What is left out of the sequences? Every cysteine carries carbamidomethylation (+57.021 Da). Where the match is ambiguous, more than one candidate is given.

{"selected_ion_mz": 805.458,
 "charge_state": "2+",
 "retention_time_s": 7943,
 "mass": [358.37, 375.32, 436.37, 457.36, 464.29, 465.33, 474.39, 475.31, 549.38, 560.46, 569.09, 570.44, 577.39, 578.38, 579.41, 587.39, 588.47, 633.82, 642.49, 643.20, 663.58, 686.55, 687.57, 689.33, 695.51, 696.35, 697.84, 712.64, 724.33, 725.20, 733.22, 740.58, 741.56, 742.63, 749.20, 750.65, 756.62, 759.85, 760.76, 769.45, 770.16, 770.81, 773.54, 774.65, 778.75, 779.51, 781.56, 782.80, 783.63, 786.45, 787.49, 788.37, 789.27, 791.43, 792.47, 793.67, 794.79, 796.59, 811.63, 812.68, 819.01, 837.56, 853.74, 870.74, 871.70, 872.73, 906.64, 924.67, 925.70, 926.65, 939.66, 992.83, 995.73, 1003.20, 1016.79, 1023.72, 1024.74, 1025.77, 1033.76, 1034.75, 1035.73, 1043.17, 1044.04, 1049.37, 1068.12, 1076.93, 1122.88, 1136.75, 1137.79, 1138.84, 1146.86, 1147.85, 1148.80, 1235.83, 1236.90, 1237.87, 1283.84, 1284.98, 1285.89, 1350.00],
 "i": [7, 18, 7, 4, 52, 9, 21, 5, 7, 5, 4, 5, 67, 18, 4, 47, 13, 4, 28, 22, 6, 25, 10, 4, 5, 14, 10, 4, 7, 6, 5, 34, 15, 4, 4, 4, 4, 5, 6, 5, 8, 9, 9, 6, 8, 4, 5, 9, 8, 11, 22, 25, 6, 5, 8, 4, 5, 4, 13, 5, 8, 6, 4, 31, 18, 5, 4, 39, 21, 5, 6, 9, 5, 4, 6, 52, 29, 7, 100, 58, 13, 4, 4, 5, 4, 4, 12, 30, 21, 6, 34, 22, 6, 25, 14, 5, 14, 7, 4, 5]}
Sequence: [+27.9949]-GLQHLYALVLVNNK
Match probability: 85%
Chemical formula: C74H120N20O20
Theoretical neutral mass: 1608.8988 Da
Share of listed intensity explained: 71%
Bonds covered: 10 of 13
Precursor neutral mass: 1608.901 Da
Matched peaks:
- 375.32: y3 +NNK
- 474.39: y4 +V
- 587.39: y5 +L
- 686.55: y6 +V
- 870.74: y8 +AL
- 1033.76: y9 +Y
- 1146.86: y10 +L
- 1283.84: y11 +H
- 642.49: y11++
- 464.29: b4
- 577.39: b5 +L
- 740.58: b6 +Y
- 811.63: b7 +A
- 924.67: b8 +L
- 1023.72: b9 +V
- 1136.75: b10 +L
- 1235.83: b11 +V
- 1350.00: b12 +N
- 358.37: y3-NH3
- 457.36: y4-NH3
- 570.44: y5-NH3
- 781.56: y7-H2O
- 1016.79: y9-NH3
- 560.46: b5-NH3
- 906.64: b8-H2O
- 436.37: a4
- 549.38: a5
- 995.73: a9
- 796.59: parent-H2O++
- 465.33: b4 13C
- 475.31: y4 13C
- 578.38: b5 13C
- 588.47: y5 13C
- 687.57: y6 13C
- 741.56: b6 13C
- 812.68: b7 13C
- 871.70: y8 13C
- 925.70: b8 13C
- 1024.74: b9 13C
- 1034.75: y9 13C
- 1137.79: b10 13C
- 1147.85: y10 13C
- 1236.90: b11 13C
- 1284.98: y11 13C

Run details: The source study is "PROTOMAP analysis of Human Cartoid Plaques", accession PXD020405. Species: Homo sapiens. Recorded for this sample: material: carotid atherosclerotic plaque tissue; clinical group: carotid atherosclerosis; method: SDS-PAGE in-gel tryptic digest, label-free LC-MS/MS; fraction: gel band 1. Digestion: trypsin. For these spectra the fragmentation method was CID. MS2 resolution: low (0.5 m/z tolerance).